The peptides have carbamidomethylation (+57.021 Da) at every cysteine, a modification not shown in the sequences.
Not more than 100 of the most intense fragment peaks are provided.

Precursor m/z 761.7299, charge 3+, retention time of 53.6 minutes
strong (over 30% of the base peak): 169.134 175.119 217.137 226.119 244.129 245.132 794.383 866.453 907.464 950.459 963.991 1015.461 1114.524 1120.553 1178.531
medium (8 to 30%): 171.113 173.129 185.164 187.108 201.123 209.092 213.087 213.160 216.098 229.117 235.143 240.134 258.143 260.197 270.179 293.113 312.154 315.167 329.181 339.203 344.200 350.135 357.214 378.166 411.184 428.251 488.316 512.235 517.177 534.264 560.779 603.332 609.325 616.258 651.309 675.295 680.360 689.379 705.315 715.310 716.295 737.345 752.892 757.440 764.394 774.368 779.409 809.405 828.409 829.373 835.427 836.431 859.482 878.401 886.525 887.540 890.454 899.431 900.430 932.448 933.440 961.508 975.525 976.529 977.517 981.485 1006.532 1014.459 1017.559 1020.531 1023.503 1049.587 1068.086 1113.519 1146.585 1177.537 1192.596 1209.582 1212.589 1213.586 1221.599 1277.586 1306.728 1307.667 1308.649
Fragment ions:
- b2-H2O, 226.119
- b2, 244.129
- y2, 260.197
- b3-H2O, 339.203
- b3, 357.214
- y5, 603.332
- y12²⁺, 689.379
- y8, 886.525
- y16²⁺, 890.454
- y17²⁺, 963.991
- y18²⁺, 1020.531
- y9, 1049.587
- y11, 1306.728
Peptide call: DKIFSADEAKEYGLIDEVIK [high]
PTMs: none
Elemental formula: C103H163N23O35
Theoretical neutral mass: 2282.1682 Da
Explained intensity: 17%
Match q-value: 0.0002
Measured neutral mass: 2282.168 Da
Residues whose order the peaks leave open: D1-K2, S5-E8, K10-E11, G13-I15, D16-V18, I19-K20

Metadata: The sample comes from Frankia alni ACN14a. Sample details: strain: ACN14a. The protease used was trypsin. Measurements were performed with Q Exactive as the instrument.